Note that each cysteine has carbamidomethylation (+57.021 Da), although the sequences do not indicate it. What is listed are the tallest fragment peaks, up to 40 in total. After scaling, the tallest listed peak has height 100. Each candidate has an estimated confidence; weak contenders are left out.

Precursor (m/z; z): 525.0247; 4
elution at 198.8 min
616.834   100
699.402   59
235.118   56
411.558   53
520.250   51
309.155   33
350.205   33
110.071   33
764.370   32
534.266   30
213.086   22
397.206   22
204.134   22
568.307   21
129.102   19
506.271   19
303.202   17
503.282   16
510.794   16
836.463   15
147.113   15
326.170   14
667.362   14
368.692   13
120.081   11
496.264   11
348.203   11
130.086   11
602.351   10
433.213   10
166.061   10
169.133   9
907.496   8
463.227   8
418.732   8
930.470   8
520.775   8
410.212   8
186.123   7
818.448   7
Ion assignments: 110.07 -> imm(H), 120.08 -> imm(F), 129.10 -> y(1)-H2O, 130.09 -> y(1)-NH3, 147.11 -> y(1), 186.12 -> y(2)-H2O, 204.13 -> y(2), 213.09 -> int PD, 235.12 -> b(2), 303.20 -> y(3), 309.16 -> b(6)++, 326.17 -> int PDL, 348.20 -> b(3), 350.21 -> y(7)++, 397.21 -> int PDLA, 411.56 -> y(12)+++, 418.73 -> y(8)++, 433.21 -> b(8)++, 463.23 -> b(4), 503.28 -> y(5), 510.79 -> y(10)++, 520.25 -> b(5), 534.27 -> int PDLAH, 568.31 -> y(11)++, 602.35 -> y(6), 616.83 -> y(12)++, 667.36 -> y(13)++, 699.40 -> y(7), 764.37 -> b(7), 818.45 -> y(8)-H2O, 836.46 -> y(8), 907.50 -> y(9)
Putative peptide: PHIN[Deamidated]GPFTPDLAHPVAEVGK
Reliability: 99%
Calculated monoisotopic mass: 2096.0691 Da; Protein match: Aconitate hydratase, mitochondrial (ACO2, Q99798); Location: 347-366

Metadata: Taxon: Homo sapiens. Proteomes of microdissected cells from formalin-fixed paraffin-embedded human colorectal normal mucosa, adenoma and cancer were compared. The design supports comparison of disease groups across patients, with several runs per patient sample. Sample details: material: colorectal tissue, microdissected cells (FFPE); clinical group: normal mucosa. Protease for the digest: trypsin. The fragmentation method was HCD.